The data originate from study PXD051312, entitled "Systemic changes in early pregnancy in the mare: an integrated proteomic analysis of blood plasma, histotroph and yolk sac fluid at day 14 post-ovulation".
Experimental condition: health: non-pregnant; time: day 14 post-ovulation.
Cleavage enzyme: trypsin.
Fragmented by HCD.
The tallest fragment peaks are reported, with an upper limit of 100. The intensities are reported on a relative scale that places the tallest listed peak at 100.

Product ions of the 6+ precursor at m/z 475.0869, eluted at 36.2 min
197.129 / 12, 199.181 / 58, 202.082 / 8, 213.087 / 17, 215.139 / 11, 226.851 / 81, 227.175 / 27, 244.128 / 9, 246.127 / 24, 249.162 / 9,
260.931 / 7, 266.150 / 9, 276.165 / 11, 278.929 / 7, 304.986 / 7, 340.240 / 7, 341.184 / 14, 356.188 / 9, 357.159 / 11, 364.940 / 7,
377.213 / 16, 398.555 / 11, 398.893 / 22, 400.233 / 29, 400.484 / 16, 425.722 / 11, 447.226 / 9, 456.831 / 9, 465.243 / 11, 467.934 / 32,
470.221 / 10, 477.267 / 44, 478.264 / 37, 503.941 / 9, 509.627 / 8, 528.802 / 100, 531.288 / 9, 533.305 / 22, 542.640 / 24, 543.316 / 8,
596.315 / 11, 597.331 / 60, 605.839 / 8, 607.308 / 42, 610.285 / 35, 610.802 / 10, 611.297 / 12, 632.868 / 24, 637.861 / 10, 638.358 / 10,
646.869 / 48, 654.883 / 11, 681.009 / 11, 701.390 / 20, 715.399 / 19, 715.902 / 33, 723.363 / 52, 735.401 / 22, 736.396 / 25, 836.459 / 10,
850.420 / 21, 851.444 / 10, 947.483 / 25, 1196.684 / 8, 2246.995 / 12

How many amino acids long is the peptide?
It has 24 residues.

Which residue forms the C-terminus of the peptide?
Arginine (R).

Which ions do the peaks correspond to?
276.17  y2
377.21  y3
478.26  y4
607.31  y5
735.40  y6
850.42  y7
425.72  y7++
947.48  y8
610.80  y10++
528.80  b9++
597.33  b10++
398.56  b10+++
646.87  b11++
715.40  b12++
477.27  b12+++
542.64  b14+++
465.24  y8-H2O++
637.86  b11-H2O++
638.36  b11-NH3++
341.18  internal PDK
357.16  internal PVC(+57.02)

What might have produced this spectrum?
LRRPIAFSDHVHPVC(+57.02)LPDKETTTR (99%)

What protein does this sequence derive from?
Prothrombin (F2, F7BFJ1), residues 468 to 491.

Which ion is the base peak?
Peak m/z 528.802 -> b9++: the first 9 residues (LRRPIAFSD), charge 2+.